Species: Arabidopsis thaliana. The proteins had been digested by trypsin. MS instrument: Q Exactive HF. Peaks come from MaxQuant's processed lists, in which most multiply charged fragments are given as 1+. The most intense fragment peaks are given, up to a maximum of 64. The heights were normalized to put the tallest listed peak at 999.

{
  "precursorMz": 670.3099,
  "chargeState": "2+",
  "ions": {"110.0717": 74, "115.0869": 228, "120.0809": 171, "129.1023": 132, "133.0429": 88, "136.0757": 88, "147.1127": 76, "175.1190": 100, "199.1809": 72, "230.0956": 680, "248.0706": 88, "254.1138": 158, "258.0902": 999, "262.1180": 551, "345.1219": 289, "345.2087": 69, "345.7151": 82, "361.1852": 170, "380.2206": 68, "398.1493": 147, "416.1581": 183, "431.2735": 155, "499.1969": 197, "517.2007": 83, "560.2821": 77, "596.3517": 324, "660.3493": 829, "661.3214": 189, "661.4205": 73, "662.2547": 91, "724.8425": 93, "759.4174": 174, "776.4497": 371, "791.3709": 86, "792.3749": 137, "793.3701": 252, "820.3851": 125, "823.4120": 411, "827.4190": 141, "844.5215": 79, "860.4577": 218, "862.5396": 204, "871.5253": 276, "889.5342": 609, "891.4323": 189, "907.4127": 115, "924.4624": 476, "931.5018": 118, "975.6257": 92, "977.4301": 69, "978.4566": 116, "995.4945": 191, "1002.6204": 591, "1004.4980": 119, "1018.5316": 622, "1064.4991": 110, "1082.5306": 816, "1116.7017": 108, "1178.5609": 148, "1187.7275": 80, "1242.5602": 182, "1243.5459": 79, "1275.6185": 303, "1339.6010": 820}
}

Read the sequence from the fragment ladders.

Precursor m/z = 670.3099, charge = 2+, neutral mass = 1338.605 Da.

y-ion series, C-terminus onward, starting at 19.018 (water plus a proton):
y1 175.1190: +156.1012 = R
y ion 660.3493: +485.2303 = a gap that this step does not resolve
y ion 823.4120: +163.0627 = Y
y ion 924.4624: +101.0504 = T
y ion 995.4945: +71.0321 = A
y ion 1082.5306: +87.0361 = S
y ion 1242.5602: +160.0296 = C(+57.02)
Step from the last y ion to MH+: 97.05 = P

b ladder, starting at 1.007 for a proton, read from the N-terminus:
b2 258.0902: +257.0829 = a mass that would fit C(+57.02) + P, or E + Q
b3 345.1219: +87.0317 = S
b4 416.1581: +71.0362 = A

From these steps alone: PC[Carbamidomethyl]SATY[485.2303]R.

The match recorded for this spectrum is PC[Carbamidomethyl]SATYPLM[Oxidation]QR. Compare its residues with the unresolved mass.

- PLM[Oxidation]Q: calculated 485.231, observed 485.2303
Its calculated mass is 1338.606 Da, and the precursor gives 1338.605.

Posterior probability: 98%
Annotation: 133.0429 is C(cam) immonium | 136.0757 is Y immonium | 175.1190 is y1 | 230.0956 is a2 | 258.0902 is b2 | 345.1219 is b3 | 398.1493 is b4-18 | 416.1581 is b4 | 499.1969 is b5-18 | 596.3517 is y5-64 | 660.3493 is y5 | 662.2547 is b6-18 | 759.4174 is y6-64 | 823.4120 is y6 | 860.4577 is y7-64 | 924.4624 is y7 | 931.5018 is y8-64 | 995.4945 is y8 | 1018.5316 is y9-64 | 1082.5306 is y9 | 1178.5609 is y10-64 | 1242.5602 is y10